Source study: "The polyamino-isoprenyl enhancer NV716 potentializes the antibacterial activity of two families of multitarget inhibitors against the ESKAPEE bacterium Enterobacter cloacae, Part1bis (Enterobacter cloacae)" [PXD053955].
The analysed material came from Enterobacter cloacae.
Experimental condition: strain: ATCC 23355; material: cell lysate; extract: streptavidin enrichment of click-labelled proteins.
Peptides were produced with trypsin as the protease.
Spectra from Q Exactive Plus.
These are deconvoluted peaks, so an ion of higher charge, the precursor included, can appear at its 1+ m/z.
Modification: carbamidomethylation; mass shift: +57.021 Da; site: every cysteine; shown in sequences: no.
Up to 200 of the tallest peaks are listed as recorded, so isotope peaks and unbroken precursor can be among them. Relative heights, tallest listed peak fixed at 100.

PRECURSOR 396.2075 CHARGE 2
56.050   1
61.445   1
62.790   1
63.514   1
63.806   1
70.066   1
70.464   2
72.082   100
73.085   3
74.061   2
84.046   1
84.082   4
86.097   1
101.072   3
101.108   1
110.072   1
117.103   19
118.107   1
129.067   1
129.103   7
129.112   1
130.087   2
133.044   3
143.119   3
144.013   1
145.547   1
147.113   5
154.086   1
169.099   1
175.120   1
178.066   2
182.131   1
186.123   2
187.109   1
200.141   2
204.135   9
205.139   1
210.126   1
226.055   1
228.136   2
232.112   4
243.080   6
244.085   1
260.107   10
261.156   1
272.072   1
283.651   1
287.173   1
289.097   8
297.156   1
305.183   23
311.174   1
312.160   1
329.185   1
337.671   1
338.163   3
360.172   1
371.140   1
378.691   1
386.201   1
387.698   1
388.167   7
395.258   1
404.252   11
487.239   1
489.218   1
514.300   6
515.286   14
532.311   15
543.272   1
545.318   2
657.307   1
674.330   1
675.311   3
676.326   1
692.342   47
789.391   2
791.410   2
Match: VCQVTGK, almost certain
PTMs: only the fixed ones
Formula: C32H58N10O11S
Calculated mass: 790.4007 Da
Mass error: -0.3 ppm
Explained intensity: 85%
Bond coverage: 6 of 6
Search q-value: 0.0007
Species: Enterobacter cloacae
Neutral mass: 790.400 Da
Order taken from the database: none
Annotation: 72.082: imm(V), 692.342: y6, 305.183: y3, 532.311: y5, 515.286: y5-NH3, 404.252: y4, 260.107: b2, 204.135: y2, 289.097: int(CQ), 388.167: b3, 129.103: y1-H2O, 514.300: y5-H2O, 147.113: y1, 232.112: a2, 84.082: imm(K-NH3), 133.044: imm(C(cam)), 101.072: imm(Q), 73.085: imm(V) isotope, 675.311: y6-NH3, 338.163: y6-NH3++, 186.123: y2-H2O, 130.087: y1-NH3, 74.061: imm(T), 200.141: int(QV-CO), 791.410: p, 228.136: int(QV), 337.671: y6-H2O++, 489.218: int(CQVT), 287.173: y3-H2O, 360.172: a3, 674.330: y6-H2O, 311.174: int(QVT-H2O), 329.185: int(QVT), 84.046: imm(Q-NH3), 187.109: y2-NH3, 205.139: y2 isotope, 371.140: b3-NH3, 387.698: p-NH3++, 487.239: b4, 101.108: imm(K)